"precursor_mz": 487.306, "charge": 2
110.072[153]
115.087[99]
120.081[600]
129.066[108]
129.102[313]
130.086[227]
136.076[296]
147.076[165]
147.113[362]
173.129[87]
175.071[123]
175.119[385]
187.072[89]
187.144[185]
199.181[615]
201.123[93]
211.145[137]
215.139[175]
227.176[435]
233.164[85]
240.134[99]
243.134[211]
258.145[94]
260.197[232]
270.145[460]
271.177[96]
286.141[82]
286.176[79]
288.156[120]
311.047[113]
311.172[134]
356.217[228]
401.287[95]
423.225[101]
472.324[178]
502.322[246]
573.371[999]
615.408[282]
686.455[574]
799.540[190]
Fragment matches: {"a2": 147.076, "b2": 175.071, "y1": 175.119, "b3-H2O": 270.145, "y2-NH3": 271.177, "internal-LTA": 286.176, "b3": 288.156, "y3": 401.287, "y4": 472.324, "y5": 573.371, "y6": 686.455, "y7": 799.540}
Putative peptide: SSLLTALLR
Posterior probability: 0.99
Modified residues: none; Formula: C43H80N12O13; Calculated mass: 972.5968 Da; Matched intensity: 37%; Cleavages seen: 6 of 8; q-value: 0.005; Precursor neutral mass: 972.597 Da

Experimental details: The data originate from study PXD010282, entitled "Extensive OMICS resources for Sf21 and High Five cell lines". The study's record names Spodoptera frugiperda and Trichoplusia ni. Sample conditions: strain: Sf21; material: cells; extract: tryptic peptides, high pH reversed-phase prefractionated; method: MaxQuant Andromeda peak list, HCD FTMS. Digestion of the proteins employed trypsin. Where isotope peaks gave a fragment's charge, it was converted to its singly charged m/z.